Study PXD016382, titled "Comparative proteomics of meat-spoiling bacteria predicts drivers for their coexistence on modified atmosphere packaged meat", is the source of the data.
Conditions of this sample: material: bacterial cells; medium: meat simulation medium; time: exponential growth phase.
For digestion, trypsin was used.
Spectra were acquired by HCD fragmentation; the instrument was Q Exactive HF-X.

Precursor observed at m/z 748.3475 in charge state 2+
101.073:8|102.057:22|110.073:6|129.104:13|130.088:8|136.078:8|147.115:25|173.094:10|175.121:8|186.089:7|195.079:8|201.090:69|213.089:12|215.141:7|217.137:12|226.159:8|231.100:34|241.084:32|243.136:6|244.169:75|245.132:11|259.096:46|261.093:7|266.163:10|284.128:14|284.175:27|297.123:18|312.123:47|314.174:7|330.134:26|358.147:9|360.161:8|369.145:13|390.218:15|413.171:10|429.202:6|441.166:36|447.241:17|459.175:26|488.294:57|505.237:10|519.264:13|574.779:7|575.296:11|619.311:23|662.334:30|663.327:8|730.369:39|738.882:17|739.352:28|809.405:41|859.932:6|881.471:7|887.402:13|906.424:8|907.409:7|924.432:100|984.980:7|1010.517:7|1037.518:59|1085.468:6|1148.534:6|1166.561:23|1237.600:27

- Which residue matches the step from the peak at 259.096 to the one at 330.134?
  Subtraction gives 71.038, which matches the residue mass of alanine (A) (71.037).

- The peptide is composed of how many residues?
  Residues: 12.

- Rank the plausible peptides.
  EEAEIDFSQYHK [99%]

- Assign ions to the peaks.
    147.12 y1
  284.18 y2
  447.24 y3
  575.30 y4
  662.33 y5
  809.41 y6
  924.43 y7
  1037.52 y8
  519.26 y8^2+
  1166.56 y9
  1237.60 y10
  259.10 b2
  330.13 b3
  459.18 b4
  129.10 y1-H2O
  130.09 y1-NH3
  266.16 y2-H2O
  906.42 y7-H2O
  907.41 y7-NH3
  574.78 y9-H2O^2+
  241.08 b2-H2O
  312.12 b3-H2O
  441.17 b4-H2O
  102.06 a1
  231.10 a2
  173.09 EA-CO internal
  201.09 EA internal
  215.14 EI-CO internal
  243.14 EI internal
  314.17 AEI internal
  429.20 AEID internal
  505.24 EIDF internal
  101.07 Q immonium
  110.07 H immonium
  136.08 Y immonium

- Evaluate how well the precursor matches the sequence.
  The error is +11.9 ppm relative to the theoretical m/z of 748.3386.

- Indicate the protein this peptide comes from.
  Type IA DNA topoisomerase (KII88_09275, A0AB35G2K4, Leuconostoc gelidum), residues 266 to 277 (not unique: other genes encoding it, 1).